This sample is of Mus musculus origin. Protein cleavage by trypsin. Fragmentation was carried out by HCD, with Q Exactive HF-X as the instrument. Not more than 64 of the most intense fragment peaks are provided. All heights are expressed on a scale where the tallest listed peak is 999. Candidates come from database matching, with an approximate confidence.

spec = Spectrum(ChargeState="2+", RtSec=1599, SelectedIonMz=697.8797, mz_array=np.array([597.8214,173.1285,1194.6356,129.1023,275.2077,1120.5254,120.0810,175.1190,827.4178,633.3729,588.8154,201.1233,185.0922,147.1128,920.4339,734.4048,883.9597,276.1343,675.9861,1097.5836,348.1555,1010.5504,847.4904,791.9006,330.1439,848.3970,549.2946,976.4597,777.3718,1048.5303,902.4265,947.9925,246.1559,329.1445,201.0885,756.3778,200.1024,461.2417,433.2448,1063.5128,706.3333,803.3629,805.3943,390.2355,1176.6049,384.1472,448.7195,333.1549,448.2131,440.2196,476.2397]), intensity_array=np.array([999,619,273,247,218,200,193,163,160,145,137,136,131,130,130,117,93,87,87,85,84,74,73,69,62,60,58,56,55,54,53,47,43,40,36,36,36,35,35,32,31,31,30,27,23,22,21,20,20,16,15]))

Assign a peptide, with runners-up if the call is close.
SIPSYLSEKDKK (prob. 99%)

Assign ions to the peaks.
{"y1 +K": 147.11, "y2 +K": 275.21, "y3 +D": 390.24, "y6 +SEK": 734.40, "y7 +L": 847.49, "y8 +Y": 1010.55, "y9 +S": 1097.58, "y9^2": 549.29, "y10 +P": 1194.64, "y10^2": 597.82, "b2 +SI": 201.12, "y1-H2O": 129.10, "y10-H2O^2": 588.82, "a2": 173.13, "internal PS": 185.09, "internal PSY-H2O": 330.14, "internal PSY": 348.16, "internal IPSY": 461.24}

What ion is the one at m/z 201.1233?
m/z: 201.1233 | Ion: b2 | Description: the first 2 residues (SI), charge 1+

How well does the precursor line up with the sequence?
Compared with the calculated m/z (697.8799), the error amounts to -0.3 ppm.

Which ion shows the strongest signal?
The annotation at m/z 597.8214 is y10^2, which stands for the last 10 residues (PSYLSEKDKK), charge 2+.